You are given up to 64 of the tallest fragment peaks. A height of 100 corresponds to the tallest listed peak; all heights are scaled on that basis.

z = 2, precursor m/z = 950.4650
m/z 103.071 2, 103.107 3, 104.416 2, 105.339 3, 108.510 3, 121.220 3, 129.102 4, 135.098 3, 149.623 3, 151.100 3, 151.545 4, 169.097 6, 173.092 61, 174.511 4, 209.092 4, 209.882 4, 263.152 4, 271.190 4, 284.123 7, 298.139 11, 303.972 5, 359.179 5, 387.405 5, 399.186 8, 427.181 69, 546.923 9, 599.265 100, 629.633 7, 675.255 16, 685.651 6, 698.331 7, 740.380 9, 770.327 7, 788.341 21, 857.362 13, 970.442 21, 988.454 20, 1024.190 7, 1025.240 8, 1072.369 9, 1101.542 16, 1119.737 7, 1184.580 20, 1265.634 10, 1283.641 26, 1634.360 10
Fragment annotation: 173.092 y2 +PG, 599.265 y6, 698.331 y7 +V, 675.255 b6, 788.341 b7 +I, 988.454 b9 +SI, 1101.542 b10 +L, 284.123 y3-H2O, 770.327 b7-H2O, 857.362 b8-H2O, 970.442 b9-H2O, 1184.580 b11-H2O, 1283.641 b12-H2O, 169.097 PA internal, 298.139 PAE internal, 427.181 PAEE internal
Best candidate: TDSDQQISILTVPAEEPG
Certainty: high
Theoretical neutral mass: 1898.9109 Da
Bonds covered: 7 of 17
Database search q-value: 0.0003
Source protein: Rab proteins geranylgeranyltransferase component A (CHM, F1MS24)
Organism: Bos taurus
Precursor neutral mass: 1898.915 Da
Residues whose order the peaks leave open: T1-Q6, S8-I9, P13-E16, P17-G18

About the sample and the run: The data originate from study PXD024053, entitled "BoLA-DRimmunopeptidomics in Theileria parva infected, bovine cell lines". Species: Bos taurus. Digestion enzyme: none used.